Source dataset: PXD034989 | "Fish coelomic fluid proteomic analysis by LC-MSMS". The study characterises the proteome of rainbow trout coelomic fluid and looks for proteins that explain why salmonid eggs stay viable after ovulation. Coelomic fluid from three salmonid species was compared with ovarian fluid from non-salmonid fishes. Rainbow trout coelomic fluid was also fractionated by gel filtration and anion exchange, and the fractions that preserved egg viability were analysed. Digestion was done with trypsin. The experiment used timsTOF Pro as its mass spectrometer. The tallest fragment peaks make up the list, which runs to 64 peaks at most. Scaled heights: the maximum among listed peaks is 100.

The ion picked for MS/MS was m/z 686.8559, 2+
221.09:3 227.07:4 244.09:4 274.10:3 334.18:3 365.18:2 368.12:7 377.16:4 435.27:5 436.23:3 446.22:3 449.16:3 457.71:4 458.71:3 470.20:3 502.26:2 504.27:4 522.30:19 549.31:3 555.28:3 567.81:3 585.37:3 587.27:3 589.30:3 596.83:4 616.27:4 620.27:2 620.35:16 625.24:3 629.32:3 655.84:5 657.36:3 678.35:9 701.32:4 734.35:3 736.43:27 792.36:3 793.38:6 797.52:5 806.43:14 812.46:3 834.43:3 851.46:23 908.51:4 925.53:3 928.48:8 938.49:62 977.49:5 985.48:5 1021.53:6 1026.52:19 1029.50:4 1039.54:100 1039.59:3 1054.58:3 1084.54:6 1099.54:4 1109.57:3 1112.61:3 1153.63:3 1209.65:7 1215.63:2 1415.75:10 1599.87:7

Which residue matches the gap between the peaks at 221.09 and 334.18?
The gap amounts to 113.09; the matching residue is leucine or isoleucine (L/I) at residue mass 113.08.

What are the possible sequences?
YGITSDTISIFR
Assignment confidence: firm

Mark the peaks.
- y_3, 435.27
- y_4, 522.30
- y_6, 736.43
- y_7, 851.46
- y_8, 938.49
- y_9, 1039.54
- y_11, 1209.65
- b_2, 221.09
- b_3, 334.18
- y_7-NH3, 834.43
- y_9-H2O, 1021.53
- y_10-H2O++, 567.81
- p-NH3++, 678.35

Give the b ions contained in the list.
b2 and b3.

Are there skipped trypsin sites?
The peptide contains none.